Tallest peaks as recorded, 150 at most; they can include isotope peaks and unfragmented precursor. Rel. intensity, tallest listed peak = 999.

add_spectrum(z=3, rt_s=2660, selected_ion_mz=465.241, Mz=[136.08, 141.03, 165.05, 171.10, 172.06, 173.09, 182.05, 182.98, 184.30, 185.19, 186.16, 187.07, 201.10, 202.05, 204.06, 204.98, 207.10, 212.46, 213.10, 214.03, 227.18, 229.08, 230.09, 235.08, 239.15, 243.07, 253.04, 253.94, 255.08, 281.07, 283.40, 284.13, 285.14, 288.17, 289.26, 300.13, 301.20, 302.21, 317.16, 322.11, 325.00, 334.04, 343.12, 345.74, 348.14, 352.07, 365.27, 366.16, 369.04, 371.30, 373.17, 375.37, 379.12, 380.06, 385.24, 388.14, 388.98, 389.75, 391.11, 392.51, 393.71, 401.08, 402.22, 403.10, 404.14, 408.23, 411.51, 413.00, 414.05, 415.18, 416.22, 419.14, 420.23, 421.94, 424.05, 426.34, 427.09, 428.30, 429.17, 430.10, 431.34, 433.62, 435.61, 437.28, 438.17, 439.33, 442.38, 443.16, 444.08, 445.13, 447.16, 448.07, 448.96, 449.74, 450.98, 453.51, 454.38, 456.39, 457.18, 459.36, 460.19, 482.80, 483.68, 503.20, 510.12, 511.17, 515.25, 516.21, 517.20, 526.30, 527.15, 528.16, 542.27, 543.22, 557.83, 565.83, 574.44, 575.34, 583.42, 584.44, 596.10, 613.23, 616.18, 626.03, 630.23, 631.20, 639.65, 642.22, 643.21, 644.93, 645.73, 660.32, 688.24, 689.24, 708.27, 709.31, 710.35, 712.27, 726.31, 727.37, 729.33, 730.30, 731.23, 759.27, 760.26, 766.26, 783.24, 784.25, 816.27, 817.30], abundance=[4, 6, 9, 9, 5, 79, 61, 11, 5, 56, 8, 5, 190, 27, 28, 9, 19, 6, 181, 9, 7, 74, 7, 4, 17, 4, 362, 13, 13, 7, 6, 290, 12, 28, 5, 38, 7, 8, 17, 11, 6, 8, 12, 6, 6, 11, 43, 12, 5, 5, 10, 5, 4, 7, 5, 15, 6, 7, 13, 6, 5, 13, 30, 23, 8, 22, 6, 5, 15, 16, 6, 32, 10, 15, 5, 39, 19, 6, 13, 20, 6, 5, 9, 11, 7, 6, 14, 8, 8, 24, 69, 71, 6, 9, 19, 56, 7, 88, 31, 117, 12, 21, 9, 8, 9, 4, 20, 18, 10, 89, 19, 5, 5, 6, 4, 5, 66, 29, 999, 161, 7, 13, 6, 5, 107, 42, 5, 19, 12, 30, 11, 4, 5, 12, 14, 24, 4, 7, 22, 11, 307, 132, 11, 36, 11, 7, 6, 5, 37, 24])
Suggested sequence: DINSLTSHLHEK
Reliability: high, 95%
Competing matches: -
Modified residues: none; Formula: C59H96N18O21; Intensity explained: 29%; Cleavages seen: 2 of 11; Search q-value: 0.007; Neutral mass: 1392.701 Da; Residues whose order the peaks leave open: D1-I2, N3-S4, L5-K12
Ion assignments:
201.10	a2
229.08	b2
430.10	b4
459.36	parent-H2O³⁺
526.30	y4 or y9²⁺
583.42	y10²⁺

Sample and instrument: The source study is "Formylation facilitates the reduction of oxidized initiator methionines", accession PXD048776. Taxon: Escherichia coli. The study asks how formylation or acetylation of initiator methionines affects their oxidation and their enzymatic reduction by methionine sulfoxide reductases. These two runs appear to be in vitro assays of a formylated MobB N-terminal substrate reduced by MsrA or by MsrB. Recorded for this sample: method: C18 nanoLC, Orbitrap Fusion Lumos, positive mode, DDA CID. Proteins were cut into peptides with trypsin. Precursors were fragmented using CID. The fragment scans are low resolution (about ±0.5 m/z).